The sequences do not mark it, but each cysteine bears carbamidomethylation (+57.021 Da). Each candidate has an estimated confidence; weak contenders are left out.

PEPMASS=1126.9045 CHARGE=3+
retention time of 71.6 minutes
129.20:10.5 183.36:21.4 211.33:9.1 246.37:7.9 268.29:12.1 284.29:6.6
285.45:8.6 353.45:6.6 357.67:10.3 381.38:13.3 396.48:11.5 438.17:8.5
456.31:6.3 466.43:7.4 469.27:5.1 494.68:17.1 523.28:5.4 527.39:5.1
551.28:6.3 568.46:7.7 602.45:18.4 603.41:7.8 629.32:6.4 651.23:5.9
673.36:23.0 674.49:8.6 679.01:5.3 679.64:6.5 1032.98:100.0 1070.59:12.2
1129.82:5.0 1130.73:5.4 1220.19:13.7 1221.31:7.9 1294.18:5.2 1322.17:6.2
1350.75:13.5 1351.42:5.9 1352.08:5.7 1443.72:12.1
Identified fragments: y2 +VK = 246.37; y5 +PCV = 602.45; y6 +A = 673.36; y8++ +SD = 438.17; y23++ = 1220.19; y25++ +GF = 1322.17; y26++ +G = 1350.75; y30+++ = 1032.98; y31+++ +L = 1070.59; b3 +LGL = 284.29; b4 +P = 381.38; b5 +I = 494.68; b6 +G = 551.28; b7 +Q = 679.64; y1-H2O = 129.20; a4 = 353.45; a5 = 466.43; a12 = 1129.82; y5 M+1 = 603.41; y6 M+1 = 674.49
Best candidate: LGLPIGQGGFGCIYLADTN[+0.9840]SSKPVGSDAPCVVK - long shot, 30%; or LGLPIGQGGFGCIYLADTNSSKPVGSDAPCVVK via the M+1 peak - long shot, 15%; or something unlisted - toss-up, 55%
Observed mass: 3377.692 Da

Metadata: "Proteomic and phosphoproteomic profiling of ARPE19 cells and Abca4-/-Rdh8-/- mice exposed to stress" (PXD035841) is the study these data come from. Organisms in this study: Homo sapiens and Mus musculus. Cleaved with trypsin. MS instrument: Orbitrap Fusion Lumos | fragmentation: HCD. Fragments were measured at unit resolution, so match them within 0.5 m/z.